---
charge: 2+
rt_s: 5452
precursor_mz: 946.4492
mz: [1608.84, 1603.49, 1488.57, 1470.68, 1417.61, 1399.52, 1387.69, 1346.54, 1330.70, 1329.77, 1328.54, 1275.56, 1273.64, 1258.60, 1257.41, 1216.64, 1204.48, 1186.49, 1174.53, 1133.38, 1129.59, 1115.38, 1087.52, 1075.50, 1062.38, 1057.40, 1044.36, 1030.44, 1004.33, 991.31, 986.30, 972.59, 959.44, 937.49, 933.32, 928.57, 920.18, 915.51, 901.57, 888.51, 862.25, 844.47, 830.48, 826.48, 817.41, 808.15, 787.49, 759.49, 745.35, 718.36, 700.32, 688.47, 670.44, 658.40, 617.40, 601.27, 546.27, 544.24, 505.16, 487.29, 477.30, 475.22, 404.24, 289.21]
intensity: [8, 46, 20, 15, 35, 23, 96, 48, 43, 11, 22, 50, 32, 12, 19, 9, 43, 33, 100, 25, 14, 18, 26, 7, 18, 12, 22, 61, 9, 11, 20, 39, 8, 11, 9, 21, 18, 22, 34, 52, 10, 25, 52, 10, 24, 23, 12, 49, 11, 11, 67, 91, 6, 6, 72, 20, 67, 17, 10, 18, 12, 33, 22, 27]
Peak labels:
289.21 y3
404.24 y4
475.22 y5
546.27 y6
617.40 y7
688.47 y8
759.49 y9
1129.59 y13
1216.64 y14
1273.64 y15
1330.70 y16
1387.69 y17
808.15 y20++
505.16 b6
1133.38 b14
1204.48 b15
1275.56 b16
1346.54 b17
1417.61 b18
1488.57 b19
1603.49 b20
670.44 y8-H2O
487.29 b6-H2O
544.24 b7-H2O
601.27 b8-H2O
658.40 b9-H2O
745.35 b10-H2O
1115.38 b14-H2O
1186.49 b15-H2O
1328.54 b17-H2O
1399.52 b18-H2O
1470.68 b19-H2O
477.30 a6
937.49 precursor-H2O++
Rank 1: GGYGGLGGGSEAAVAAAAADGGR
ID confidence: 0.70
Next best: GGYGGLGGGSEAVAAAAAADGGR [0.25]
Two adjacent residues could be the other way round.
Measured neutral mass: 1890.884 Da

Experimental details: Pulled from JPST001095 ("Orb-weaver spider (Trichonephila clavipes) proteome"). Material from Trichonephila clavipes was analysed. Protease used: trypsin. MS/MS acquired on LTQ Orbitrap. MS2 resolution: low (0.5 m/z tolerance).